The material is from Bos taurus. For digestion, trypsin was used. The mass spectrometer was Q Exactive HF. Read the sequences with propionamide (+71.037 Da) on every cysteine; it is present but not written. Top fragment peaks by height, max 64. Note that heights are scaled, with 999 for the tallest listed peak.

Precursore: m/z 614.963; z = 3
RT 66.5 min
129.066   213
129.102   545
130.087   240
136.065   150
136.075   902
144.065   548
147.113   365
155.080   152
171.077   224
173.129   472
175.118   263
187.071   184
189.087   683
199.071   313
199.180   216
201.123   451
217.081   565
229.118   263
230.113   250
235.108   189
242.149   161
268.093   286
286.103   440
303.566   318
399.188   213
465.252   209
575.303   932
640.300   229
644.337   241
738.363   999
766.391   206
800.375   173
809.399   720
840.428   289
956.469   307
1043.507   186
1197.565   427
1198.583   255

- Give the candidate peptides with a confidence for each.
  DTSITQGPSFAYGELEK
Confidence: 99%

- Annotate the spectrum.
  738.363 y6; 575.303 y5; 136.075 imm(Y); 809.399 y7; 189.087 a2; 217.081 b2; 129.102 y1-H2O; 173.129 internal SI-CO; 201.123 internal SI; 286.103 b3-H2O; 1197.565 y11; 147.113 y1; 199.071 b2-H2O; 956.469 y8; 230.113 internal TQ; 130.087 y1-NH3; 399.188 b4-H2O; 235.108 internal SF; 1043.507 y9; 187.071 internal GE; 800.375 b8; 155.080 internal GP

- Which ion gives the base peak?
  Peak at m/z 738.363, assigned y6: the last 6 residues (YGELEK), charge 1+.